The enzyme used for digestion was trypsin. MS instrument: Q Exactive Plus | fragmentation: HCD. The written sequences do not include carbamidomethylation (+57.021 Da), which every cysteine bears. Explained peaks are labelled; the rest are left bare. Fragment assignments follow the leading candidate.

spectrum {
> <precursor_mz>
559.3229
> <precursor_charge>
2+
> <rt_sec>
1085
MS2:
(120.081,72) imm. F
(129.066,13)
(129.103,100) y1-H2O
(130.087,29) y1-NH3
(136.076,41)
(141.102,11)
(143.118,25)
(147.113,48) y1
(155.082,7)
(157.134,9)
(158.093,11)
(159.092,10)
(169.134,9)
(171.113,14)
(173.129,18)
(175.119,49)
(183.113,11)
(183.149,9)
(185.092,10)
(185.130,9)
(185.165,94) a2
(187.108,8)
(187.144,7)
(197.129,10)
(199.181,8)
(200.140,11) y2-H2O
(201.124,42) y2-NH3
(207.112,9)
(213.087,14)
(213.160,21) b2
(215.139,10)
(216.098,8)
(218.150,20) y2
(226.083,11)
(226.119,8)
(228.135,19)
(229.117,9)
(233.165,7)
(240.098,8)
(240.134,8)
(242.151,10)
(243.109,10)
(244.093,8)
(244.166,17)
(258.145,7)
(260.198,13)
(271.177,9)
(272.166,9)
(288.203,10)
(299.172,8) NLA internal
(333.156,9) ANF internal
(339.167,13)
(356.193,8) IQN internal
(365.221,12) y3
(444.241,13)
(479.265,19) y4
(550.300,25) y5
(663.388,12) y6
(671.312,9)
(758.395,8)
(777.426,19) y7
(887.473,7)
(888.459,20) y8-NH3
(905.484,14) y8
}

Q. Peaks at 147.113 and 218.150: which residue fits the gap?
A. Gap of 71.037 observed, consistent with residue mass 71.037 for alanine (A).

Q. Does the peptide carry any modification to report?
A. No modification to report.

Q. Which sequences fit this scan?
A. VIQNLANFAK 99%

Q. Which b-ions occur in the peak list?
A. b2.